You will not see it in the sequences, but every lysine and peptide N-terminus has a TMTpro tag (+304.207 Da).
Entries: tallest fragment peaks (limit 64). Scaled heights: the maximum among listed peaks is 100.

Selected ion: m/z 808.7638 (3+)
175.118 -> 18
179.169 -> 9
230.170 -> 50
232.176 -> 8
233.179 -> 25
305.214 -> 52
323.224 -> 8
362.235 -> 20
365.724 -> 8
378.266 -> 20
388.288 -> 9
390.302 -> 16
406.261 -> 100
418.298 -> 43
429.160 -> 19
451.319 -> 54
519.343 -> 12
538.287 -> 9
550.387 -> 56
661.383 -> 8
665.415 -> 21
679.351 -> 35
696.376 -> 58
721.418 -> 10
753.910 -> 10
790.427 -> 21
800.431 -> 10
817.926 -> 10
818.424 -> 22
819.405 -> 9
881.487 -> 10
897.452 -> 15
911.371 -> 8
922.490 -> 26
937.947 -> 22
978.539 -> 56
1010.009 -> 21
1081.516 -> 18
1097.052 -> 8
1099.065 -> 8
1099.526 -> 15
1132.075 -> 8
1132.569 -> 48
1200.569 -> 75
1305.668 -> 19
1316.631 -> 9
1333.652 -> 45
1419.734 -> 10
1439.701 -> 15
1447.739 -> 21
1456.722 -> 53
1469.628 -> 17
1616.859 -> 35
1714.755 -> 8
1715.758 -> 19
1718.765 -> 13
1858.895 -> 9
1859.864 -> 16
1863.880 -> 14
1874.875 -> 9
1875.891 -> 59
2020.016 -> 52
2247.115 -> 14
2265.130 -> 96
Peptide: TPGTEEREEIPSEDVK
Probability correct: 99%
Could also be: none close
Chemical formula: C91[13C]14H172N22[15N]4O38
Precursor mass error: +0.8 ppm
Bond coverage: 10 of 15
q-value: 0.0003
Protein match: Protein O-mannosyl-transferase TMTC3 (Tmtc3, Q8BRH0)
Species: Mus musculus
Measured neutral mass: 2423.270 Da
Order taken from the database: P2-T4, E6-R7, S12-E13
Ion assignments:
175.118 -> 18 (?)
179.169 -> 9 (?)
230.170 -> 50 (?)
232.176 -> 8 (?)
233.179 -> 25 (?)
305.214 -> 52 (tag ion)
323.224 -> 8 (?)
362.235 -> 20 (?)
365.724 -> 8 (?)
378.266 -> 20 (a1)
388.288 -> 9 (?)
390.302 -> 16 (?)
406.261 -> 100 (b1)
418.298 -> 43 (?)
429.160 -> 19 (int PSED)
451.319 -> 54 (y1)
519.343 -> 12 (?)
538.287 -> 9 (b7++)
550.387 -> 56 (y2)
661.383 -> 8 (b4)
665.415 -> 21 (y3)
679.351 -> 35 (?)
696.376 -> 58 (?)
721.418 -> 10 (?)
753.910 -> 10 (?)
790.427 -> 21 (b5)
800.431 -> 10 (?)
817.926 -> 10 (y11++)
818.424 -> 22 (?)
819.405 -> 9 (?)
881.487 -> 10 (y5)
897.452 -> 15 (?)
911.371 -> 8 (?)
922.490 -> 26 (?)
937.947 -> 22 (b14++)
978.539 -> 56 (y6)
1010.009 -> 21 (y15++)
1081.516 -> 18 (?)
1097.052 -> 8 (?)
1099.065 -> 8 (?)
1099.526 -> 15 (?)
1132.075 -> 8 (?)
1132.569 -> 48 (?)
1200.569 -> 75 (?)
1305.668 -> 19 (?)
1316.631 -> 9 (b9-NH3)
1333.652 -> 45 (b9)
1419.734 -> 10 (?)
1439.701 -> 15 (?)
1447.739 -> 21 (?)
1456.722 -> 53 (?)
1469.628 -> 17 (?)
1616.859 -> 35 (?)
1714.755 -> 8 (?)
1715.758 -> 19 (?)
1718.765 -> 13 (?)
1858.895 -> 9 (?)
1859.864 -> 16 (?)
1863.880 -> 14 (?)
1874.875 -> 9 (b14)
1875.891 -> 59 (?)
2020.016 -> 52 (?)
2247.115 -> 14 (?)
2265.130 -> 96 (?)

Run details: This sample is of Mus musculus origin. Recorded for this sample: strain: C57BL/6J; genotype: wild type; mixed in run: ages 6, 15, 24 and 30 months. Proteins were proteolysed with trypsin. Data acquired on Orbitrap Fusion Lumos.